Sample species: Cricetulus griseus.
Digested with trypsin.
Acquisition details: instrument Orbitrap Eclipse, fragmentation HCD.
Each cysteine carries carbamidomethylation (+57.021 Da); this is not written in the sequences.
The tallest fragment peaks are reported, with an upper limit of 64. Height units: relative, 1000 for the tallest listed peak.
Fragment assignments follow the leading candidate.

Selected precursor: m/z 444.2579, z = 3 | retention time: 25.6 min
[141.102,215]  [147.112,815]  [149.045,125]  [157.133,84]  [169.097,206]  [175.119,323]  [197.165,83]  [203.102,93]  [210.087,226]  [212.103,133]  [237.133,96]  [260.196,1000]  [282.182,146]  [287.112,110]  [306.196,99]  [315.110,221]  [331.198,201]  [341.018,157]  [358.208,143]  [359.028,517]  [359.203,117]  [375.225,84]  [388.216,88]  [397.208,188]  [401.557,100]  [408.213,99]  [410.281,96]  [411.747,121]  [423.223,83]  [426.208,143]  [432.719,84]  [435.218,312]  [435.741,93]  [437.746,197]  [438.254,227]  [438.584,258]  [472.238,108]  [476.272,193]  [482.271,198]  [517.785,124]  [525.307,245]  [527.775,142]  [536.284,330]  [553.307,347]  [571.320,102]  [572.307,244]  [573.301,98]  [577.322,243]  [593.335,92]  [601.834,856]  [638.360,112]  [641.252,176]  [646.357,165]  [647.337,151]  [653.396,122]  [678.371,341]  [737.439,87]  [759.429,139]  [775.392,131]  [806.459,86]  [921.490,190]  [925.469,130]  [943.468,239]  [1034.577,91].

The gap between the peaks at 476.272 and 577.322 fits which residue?
The observed gap, 101.050, agrees with the residue mass of threonine (T), 101.048.

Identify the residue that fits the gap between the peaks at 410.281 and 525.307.
Between the peaks lies a gap of 115.026, matching aspartate (D), for which the residue mass is 115.027.

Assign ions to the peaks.
y_1+ 147.112, y_2+ 260.196, y_3+ 375.225, y_4+ 476.272, y_5+ 577.322, y_6+ 678.371, y_7+ 806.459, y_8+ 921.490, y_9+ 1034.577, y_9++ 517.785, y_10++ 553.307, y_11++ 601.834, y_11+++ 401.557, b_4+ 410.281, b_5+ 525.307, b_6+ 653.396, b_10++ 536.284, b_10-NH3++ 527.775, p-H2O+++ 438.254, p-NH3+++ 438.584, int PA-CO 141.102, int PA 169.097, int TT 203.102, int PAL 282.182, int KTT 331.198, int PALD 397.208

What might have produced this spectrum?
KPALDKTTTDLK 99%